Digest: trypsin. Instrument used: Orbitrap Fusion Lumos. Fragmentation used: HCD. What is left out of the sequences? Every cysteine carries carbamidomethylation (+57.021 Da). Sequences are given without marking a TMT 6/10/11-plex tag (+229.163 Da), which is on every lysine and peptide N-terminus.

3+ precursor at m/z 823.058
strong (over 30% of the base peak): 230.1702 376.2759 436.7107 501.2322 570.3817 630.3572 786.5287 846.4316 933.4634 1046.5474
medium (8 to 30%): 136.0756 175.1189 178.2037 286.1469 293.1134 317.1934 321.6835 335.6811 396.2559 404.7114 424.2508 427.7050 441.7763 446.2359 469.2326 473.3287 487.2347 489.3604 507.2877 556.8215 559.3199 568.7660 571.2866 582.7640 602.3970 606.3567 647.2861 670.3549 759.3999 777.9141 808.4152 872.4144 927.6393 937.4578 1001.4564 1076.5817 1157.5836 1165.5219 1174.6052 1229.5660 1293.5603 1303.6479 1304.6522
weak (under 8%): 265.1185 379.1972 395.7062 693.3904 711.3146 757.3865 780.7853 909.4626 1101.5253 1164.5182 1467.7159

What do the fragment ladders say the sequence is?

A precursor at m/z 823.058 with charge 3+ means a neutral mass of 2466.152 Da.

y ladder (C-terminus first), start = water + proton (19.018):
y1 175.1189: +156.1011 = R
y3 317.1934: +142.0745 = a gap consistent with A + A
y4 446.2359: +129.0425 = E
y5 559.3199: +113.0840 = L/I
y6 630.3572: +71.0373 = A
y7 759.3999: +129.0427 = E
y8 846.4316: +87.0317 = S
y9 933.4634: +87.0318 = S
y10 1046.5474: +113.0840 = L/I
y11 1174.6052: +128.0578 = Q
y12 1303.6479: +129.0427 = E
The gap from the last y ion to the whole peptide (MH+) is 1163.51, which corresponds to an unassigned stretch

From the N-terminus, the b series, with one proton (1.007) as its origin:
b2 424.2508: +423.2435 = a mass that would fit G + H, after taking off the terminal +229.16
b3 571.2866: +147.0358 = M(+15.99)
b4 670.3549: +99.0683 = V
b5 757.3865: +87.0316 = S
b6 872.4144: +115.0279 = D
b7 1001.4564: +129.0420 = E
b8 1164.5182: +163.0618 = Y
b9 1293.5603: +129.0421 = E

The steps fix [gap 423.2435]M[Oxidation]VSDEYEQLSSEALE[gap 142.0745]R, where a mass stands for residues that they leave open. L stands for leucine or isoleucine, which have the same mass.

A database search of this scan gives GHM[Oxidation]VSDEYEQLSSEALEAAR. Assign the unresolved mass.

- [TMT6plex]-GH: calculated 423.243, observed 423.2435
- AA: calculated 142.074, observed 142.0745
Total: 2466.154 Da calculated, 2466.152 Da from the precursor.

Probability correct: 99%
What each peak is: [(175.1189, "y(1)"), (317.1934, "y(3)"), (446.2359, "y(4)"), (559.3199, "y(5)"), (630.3572, "y(6)"), (759.3999, "y(7)"), (846.4316, "y(8)"), (933.4634, "y(9)"), (1046.5474, "y(10)"), (1174.6052, "y(11)"), (1303.6479, "y(12)"), (424.2508, "b(2)"), (571.2866, "b(3)"), (286.1469, "b(3)^2"), (670.3549, "b(4)"), (335.6811, "b(4)^2"), (757.3865, "b(5)"), (379.1972, "b(5)^2"), (872.4144, "b(6)"), (436.7107, "b(6)^2"), (1001.4564, "b(7)"), (501.2322, "b(7)^2"), (1164.5182, "b(8)"), (582.7640, "b(8)^2"), (1293.5603, "b(9)"), (647.2861, "b(9)^2"), (711.3146, "b(10)^2"), (1157.5836, "y(11)-17"), (507.2877, "b(3)-64"), (606.3567, "b(4)-64"), (693.3904, "b(5)-64"), (808.4152, "b(6)-64"), (427.7050, "b(6)-18^2"), (937.4578, "b(7)-64"), (1229.5660, "b(9)-64"), (396.2559, "a(2)"), (265.1185, "internal-EY-28"), (293.1134, "internal-EY"), (136.0756, "immonium Y"), (230.1702, "intact tag"), (1165.5219, "b(8)+i"), (1304.6522, "y(12)+i")]